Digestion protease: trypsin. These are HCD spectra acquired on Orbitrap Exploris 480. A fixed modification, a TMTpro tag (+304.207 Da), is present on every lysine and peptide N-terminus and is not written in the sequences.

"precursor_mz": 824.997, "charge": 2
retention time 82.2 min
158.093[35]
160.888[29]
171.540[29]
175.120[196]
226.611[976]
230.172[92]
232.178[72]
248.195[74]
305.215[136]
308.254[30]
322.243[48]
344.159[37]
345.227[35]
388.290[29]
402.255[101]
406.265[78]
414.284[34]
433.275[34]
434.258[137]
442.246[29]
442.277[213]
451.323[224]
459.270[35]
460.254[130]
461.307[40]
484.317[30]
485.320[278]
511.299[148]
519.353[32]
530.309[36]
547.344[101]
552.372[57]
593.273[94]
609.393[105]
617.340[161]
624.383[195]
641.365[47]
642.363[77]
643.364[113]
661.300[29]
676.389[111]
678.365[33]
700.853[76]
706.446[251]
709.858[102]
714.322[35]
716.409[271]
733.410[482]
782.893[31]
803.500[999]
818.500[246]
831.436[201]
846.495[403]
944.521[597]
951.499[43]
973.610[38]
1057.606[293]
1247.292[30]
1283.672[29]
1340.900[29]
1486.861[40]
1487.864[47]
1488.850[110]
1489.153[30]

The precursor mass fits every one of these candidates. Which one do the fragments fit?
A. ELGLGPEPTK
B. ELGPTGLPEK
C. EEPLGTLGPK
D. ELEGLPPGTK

D, namely ELEGLPPGTK. Counting the matched b and y ions gives 4 for A, 3 for B, 2 for C and 12 for D.

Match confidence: 99%
Annotated peaks: {"y5": 803.500, "b4": 733.410, "b5": 846.495, "y4": 706.446, "a5": 818.500, "y1": 451.323, "b1": 434.258, "intact tag": 305.215, "b3": 676.389, "y3": 609.393, "y5(2+)": 402.255, "b2": 547.344, "a1": 406.265, "y2": 552.372, "y7": 973.610, "a2": 519.353}